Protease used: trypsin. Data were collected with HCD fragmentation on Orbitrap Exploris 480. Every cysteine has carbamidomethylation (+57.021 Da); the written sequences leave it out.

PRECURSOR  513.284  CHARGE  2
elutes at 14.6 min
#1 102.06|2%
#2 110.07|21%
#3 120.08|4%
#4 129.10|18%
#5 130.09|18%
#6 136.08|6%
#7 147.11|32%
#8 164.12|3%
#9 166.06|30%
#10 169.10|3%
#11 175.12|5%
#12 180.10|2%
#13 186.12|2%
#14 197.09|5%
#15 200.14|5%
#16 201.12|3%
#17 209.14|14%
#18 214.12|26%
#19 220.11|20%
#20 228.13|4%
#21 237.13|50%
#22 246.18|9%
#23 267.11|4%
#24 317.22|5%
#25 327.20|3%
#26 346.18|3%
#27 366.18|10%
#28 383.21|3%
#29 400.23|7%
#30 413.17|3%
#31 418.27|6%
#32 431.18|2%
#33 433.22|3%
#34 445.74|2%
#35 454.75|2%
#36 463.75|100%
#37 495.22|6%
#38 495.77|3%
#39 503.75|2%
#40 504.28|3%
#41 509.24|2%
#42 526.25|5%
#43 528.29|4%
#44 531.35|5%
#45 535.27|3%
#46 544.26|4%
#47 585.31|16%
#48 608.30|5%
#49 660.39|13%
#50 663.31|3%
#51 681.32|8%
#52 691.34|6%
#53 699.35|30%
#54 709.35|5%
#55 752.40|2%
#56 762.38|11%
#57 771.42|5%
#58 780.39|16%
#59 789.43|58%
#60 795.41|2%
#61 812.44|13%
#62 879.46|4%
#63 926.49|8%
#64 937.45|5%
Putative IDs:
- VHEEITAVK: 99%
PTMs: none; Formula: C45H76N12O15; Monoisotopic mass: 1024.5553 Da; Explained intensity: 65%; Bond coverage: 8 of 8; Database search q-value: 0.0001; Precursor neutral mass: 1024.553 Da; Order taken from the database: none
What each peak is:
#1 102.06|2% immonium E
#2 110.07|21% immonium H
#3 120.08|4% none
#4 129.10|18% y1-H2O
#5 130.09|18% y1-NH3
#6 136.08|6% none
#7 147.11|32% y1
#8 164.12|3% none
#9 166.06|30% none
#10 169.10|3% none
#11 175.12|5% none
#12 180.10|2% none
#13 186.12|2% none
#14 197.09|5% none
#15 200.14|5% none
#16 201.12|3% y4-NH3²⁺
#17 209.14|14% a2
#18 214.12|26% none
#19 220.11|20% none
#20 228.13|4% none
#21 237.13|50% b2
#22 246.18|9% y2
#23 267.11|4% internal-HE
#24 317.22|5% y3
#25 327.20|3% none
#26 346.18|3% b6-H2O²⁺
#27 366.18|10% b3
#28 383.21|3% none
#29 400.23|7% none
#30 413.17|3% none
#31 418.27|6% y4
#32 431.18|2% none
#33 433.22|3% none
#34 445.74|2% none
#35 454.75|2% y8-H2O²⁺
#36 463.75|100% y8²⁺
#37 495.22|6% b4
#38 495.77|3% none
#39 503.75|2% none
#40 504.28|3% prec-H2O²⁺
#41 509.24|2% internal-HEEI
#42 526.25|5% none
#43 528.29|4% none
#44 531.35|5% y5
#45 535.27|3% none
#46 544.26|4% none
#47 585.31|16% none
#48 608.30|5% b5
#49 660.39|13% y6
#50 663.31|3% none
#51 681.32|8% none
#52 691.34|6% b6-H2O
#53 699.35|30% none
#54 709.35|5% b6
#55 752.40|2% a7
#56 762.38|11% b7-H2O
#57 771.42|5% y7-H2O
#58 780.39|16% b7
#59 789.43|58% y7
#60 795.41|2% none
#61 812.44|13% none
#62 879.46|4% b8
#63 926.49|8% y8
#64 937.45|5% none
Another precursor seems to contribute: VNINGGAPQR/2 at m/z 513.28, with y1 175.12, b2 214.12, b3 327.20, y3 400.23, y5 528.29, y6 585.31, y7 699.35, y8 812.44